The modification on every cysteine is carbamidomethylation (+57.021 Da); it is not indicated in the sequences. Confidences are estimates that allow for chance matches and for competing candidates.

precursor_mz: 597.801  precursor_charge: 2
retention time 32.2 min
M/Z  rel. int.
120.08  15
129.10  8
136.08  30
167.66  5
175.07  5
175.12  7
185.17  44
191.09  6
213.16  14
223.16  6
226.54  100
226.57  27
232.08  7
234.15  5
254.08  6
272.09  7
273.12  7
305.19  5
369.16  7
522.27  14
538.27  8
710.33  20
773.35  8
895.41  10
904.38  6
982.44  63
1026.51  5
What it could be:
- VISGQGMPSYR | 99%
Formula: C51H83N15O16S; Backbone bonds with an ion: 5 of 10; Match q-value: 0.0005; Protein: DnaJ-domain-containing protein (DAEQUDRAFT_729832, A0A165NEC4); Protein positions: 305-315; Order taken from the database: V1-I2, G4-Q5, G6-M7, P8-Y10
Assigned peaks: {"y(9)": 982.44, "a(2)": 185.17, "immonium Y": 136.08, "y(6)": 710.33, "b(2)": 213.16, "y(4)": 522.27, "y(8)": 895.41, "y(1)": 175.12, "SGQ internal": 273.12}

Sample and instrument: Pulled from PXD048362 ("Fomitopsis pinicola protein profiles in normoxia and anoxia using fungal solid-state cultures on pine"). The sample analysed here came from Fomitopsis pinicola. The protease here was trypsin. These spectra were measured on Orbitrap Exploris 480.